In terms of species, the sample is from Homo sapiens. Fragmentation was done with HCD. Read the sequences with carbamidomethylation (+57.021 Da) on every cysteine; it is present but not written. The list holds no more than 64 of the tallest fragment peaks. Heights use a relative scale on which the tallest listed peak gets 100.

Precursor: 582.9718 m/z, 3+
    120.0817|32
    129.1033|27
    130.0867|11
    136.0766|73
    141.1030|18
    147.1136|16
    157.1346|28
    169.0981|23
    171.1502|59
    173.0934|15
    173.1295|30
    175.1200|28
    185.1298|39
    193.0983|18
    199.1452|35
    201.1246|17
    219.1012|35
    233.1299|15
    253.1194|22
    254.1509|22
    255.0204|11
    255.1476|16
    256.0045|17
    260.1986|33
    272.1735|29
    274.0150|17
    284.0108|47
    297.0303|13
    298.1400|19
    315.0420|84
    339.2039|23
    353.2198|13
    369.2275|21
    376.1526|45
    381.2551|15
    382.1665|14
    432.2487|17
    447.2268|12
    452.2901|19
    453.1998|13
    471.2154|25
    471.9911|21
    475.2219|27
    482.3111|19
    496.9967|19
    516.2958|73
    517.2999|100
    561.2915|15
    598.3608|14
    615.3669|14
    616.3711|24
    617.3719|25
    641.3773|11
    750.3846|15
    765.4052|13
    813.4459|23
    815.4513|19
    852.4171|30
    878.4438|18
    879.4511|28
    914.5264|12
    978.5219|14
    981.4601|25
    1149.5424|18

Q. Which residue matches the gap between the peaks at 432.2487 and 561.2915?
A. Between the peaks lies a gap of 129.0428, matching glutamate (E), for which the residue mass is 129.0426.

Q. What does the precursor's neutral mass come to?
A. 1745.894 Da, i.e. (m/z − 1.00728) × 3.

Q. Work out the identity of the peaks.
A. y1 (147.1136), y2 (260.1986), y4 (432.2487), y5 (561.2915), y8 (852.4171), y9 (981.4601), y11 (1149.5424), b2 (199.1452), b6 (598.3608), y1-18 (129.1033), y1-17 (130.0867), b4-18 (339.2039), b5-18 (452.2901), a2 (171.1502), internal PAE (298.1400), F immonium (120.0817)

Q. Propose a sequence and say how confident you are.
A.
#1 VVASIQPAEGSFEGDLK, probability 99%

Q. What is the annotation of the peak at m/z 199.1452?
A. The peak at m/z 199.1452 is the ion b2, which here means the first 2 residues (VV), charge 1+.

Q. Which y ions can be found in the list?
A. y1, y2, y4, y5, y8, y9 and y11.

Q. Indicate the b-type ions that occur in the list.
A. b2 and b6.

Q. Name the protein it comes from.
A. Dickkopf-like protein 1 (DKKL1, Q9UK85), residues 123 to 139.